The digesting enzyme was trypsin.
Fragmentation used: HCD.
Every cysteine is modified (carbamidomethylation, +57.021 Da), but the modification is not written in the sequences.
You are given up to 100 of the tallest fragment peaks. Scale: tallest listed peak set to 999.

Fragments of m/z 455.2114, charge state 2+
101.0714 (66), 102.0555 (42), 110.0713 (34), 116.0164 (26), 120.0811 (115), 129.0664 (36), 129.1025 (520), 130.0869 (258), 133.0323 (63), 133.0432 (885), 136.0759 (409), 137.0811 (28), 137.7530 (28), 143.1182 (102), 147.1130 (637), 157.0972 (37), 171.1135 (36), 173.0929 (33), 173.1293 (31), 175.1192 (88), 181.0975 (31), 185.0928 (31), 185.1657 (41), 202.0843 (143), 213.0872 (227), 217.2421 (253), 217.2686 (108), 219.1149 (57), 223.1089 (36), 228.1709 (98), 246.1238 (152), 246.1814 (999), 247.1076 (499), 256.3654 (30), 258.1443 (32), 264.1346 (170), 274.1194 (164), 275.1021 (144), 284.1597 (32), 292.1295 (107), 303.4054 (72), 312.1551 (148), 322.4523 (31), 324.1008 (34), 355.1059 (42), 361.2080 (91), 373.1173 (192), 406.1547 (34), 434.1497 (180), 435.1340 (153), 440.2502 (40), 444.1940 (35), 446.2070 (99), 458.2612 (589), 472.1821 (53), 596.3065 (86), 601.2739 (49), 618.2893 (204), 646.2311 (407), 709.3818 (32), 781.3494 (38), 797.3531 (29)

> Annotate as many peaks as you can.
| m/z | ion |
|---|---|
| 147.1130 | y1 |
| 246.1814 | y2 |
| 361.2080 | y3 |
| 458.2612 | y4 |
| 618.2893 | y5 |
| 781.3494 | y6 |
| 292.1295 | b2 |
| 129.1025 | y1-H2O |
| 130.0869 | y1-NH3 |
| 228.1709 | y2-H2O |
| 440.2502 | y4-H2O |
| 274.1194 | b2-H2O |
| 275.1021 | b2-NH3 |
| 434.1497 | b3-H2O |
| 435.1340 | b3-NH3 |
| 646.2311 | b5-H2O |
| 101.0714 | a1 |
| 264.1346 | a2 |
| 446.2070 | precursor-H2O²⁺ |
| 185.0928 | int. PN[Deamidated]-CO |
| 213.0872 | int. PN[Deamidated] |
| 312.1551 | int. PN[Deamidated]V |
| 324.1008 | int. YC |
| 373.1173 | int. CPN[Deamidated] |
| 133.0432 | imm C(cam) |
| 136.0759 | imm Y |
| 137.0811 | imm Y+i |

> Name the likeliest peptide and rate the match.
QYCPN[Deamidated]VK
Posterior probability: 99%

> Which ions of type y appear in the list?
y1, y2, y3, y4, y5 and y6.

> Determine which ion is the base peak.
The signal at m/z 246.1814 is annotated y2: the last 2 residues (VK), charge 1+.

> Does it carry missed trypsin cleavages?
No missed cleavages.

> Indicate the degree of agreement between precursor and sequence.
The calculated m/z is 455.2104, so the error is +2.2 ppm.